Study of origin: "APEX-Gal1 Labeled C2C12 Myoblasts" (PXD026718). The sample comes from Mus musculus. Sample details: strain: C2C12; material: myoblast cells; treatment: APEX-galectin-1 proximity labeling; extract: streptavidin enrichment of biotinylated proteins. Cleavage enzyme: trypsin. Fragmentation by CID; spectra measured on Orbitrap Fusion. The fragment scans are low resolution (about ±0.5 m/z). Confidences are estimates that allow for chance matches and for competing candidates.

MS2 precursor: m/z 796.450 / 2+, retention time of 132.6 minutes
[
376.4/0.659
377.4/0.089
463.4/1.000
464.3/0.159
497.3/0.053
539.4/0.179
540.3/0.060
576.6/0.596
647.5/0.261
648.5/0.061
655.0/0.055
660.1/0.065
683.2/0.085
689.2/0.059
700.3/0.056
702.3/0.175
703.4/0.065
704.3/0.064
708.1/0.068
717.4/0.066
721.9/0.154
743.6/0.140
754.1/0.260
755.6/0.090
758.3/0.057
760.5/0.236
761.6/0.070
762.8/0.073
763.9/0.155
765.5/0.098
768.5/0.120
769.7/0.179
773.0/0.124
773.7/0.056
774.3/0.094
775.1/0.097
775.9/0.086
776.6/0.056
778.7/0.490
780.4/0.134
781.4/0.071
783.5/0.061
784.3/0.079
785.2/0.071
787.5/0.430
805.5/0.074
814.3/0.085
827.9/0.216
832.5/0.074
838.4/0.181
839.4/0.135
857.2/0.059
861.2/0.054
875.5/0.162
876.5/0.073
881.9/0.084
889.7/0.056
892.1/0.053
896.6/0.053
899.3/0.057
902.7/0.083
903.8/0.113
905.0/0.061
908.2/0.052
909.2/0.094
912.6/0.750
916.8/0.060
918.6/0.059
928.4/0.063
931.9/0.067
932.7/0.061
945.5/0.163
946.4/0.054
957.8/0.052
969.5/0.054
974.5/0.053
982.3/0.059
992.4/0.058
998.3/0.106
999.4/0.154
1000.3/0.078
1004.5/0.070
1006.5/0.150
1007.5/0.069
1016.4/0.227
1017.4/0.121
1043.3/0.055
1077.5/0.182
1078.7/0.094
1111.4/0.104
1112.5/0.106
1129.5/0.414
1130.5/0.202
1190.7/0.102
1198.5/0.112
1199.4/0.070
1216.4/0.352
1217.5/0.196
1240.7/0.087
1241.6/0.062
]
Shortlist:
1) TNSVIAMDLAISK[TMT6plex] (high)
Formula: C66[13C]4H123N16[15N]O22S; Calculated mass: 1590.8854 Da; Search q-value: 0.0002; Protein match: Nidogen-1 (Nid1, P10493); Position in protein: 1168-1180; Protein's organism: Mus musculus; Residues whose order the peaks leave open: T1-V4
Identified fragments: 376.4: y1, 463.4: y2, 576.6: y3, 647.5: y4, 760.5: y5, 875.5: y6, 1006.5: y7, 1077.5: y8, 539.4: y8²⁺, 1190.7: y9, 717.4: b7, 832.5: b8, 945.5: b9, 1016.4: b10, 1129.5: b11, 1216.4: b12, 743.6: y5-NH3, 497.3: b5-H2O, 700.3: b7-NH3, 814.3: b8-H2O, 928.4: b9-NH3, 1112.5: b11-NH3, 1198.5: b12-H2O, 787.5: precursor-H2O²⁺, 377.4: y1 isotope, 464.3: y2 isotope, 648.5: y4 isotope, 761.6: y5 isotope, 876.5: y6 isotope, 946.4: b9 isotope, 1007.5: y7 isotope, 1017.4: b10 isotope, 1078.7: y8 isotope, 1130.5: b11 isotope, 1199.4: b12-H2O isotope, 1217.5: b12 isotope